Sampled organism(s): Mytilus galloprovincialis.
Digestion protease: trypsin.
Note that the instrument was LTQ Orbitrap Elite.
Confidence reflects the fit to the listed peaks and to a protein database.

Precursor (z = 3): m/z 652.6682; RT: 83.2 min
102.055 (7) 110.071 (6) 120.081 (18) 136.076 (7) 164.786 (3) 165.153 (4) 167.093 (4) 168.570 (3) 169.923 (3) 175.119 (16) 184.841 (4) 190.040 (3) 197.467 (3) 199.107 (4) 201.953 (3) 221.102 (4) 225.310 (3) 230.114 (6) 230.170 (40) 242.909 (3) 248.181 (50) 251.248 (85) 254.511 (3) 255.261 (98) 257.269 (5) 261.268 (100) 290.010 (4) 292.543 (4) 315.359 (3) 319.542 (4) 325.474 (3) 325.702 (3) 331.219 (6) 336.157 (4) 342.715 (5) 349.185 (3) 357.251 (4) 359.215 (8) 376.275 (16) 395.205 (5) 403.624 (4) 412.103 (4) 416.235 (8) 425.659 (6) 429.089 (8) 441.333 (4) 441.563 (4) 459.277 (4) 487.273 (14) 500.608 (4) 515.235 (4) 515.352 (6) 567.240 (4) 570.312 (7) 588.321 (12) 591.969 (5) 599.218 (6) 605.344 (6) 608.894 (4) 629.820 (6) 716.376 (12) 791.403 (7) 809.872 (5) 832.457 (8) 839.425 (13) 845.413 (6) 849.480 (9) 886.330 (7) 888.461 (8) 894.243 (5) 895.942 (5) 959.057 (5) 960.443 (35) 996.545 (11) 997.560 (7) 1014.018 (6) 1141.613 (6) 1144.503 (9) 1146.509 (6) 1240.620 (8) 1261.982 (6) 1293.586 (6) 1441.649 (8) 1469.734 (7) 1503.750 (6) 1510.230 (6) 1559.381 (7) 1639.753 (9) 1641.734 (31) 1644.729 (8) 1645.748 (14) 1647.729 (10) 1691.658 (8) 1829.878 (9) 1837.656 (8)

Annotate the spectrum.
y1 +R: 175.119
y5: 849.480
y6 +F: 996.545
y8 +ED: 1240.620
y10 +TQ: 1469.734
b1 +[TMT6plex]-E: 359.215
b2 +G: 416.235
b3 +A: 487.273
b4 +T: 588.321
b5 +Q: 716.376
b6 +E: 845.413
b7 +D: 960.443
b10 +FGE: 1293.586
y2-NH3: 515.352
y5-NH3: 832.457
b4-H2O: 570.312
b9-H2O: 1146.509
a1: 331.219
a3: 459.277
internal-GAT: 230.114
immonium E: 102.055
immonium F: 120.081
whole tag: 230.170

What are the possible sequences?
#1 [TMT6plex]-EGATQEDFGEMK[TMT6plex]R [99%]

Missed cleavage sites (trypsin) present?
Total missed: 1 (after K12).

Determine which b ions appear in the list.
b1, b2, b3, b4, b5, b6, b7 and b10.

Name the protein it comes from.
Uncharacterized protein (MGAL_10B021500, A0A8B6E2P3), residues 86 to 98 (shared; other genes: 1).

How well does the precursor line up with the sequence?
We calculate m/z 652.6681, so the error is +0.2 ppm.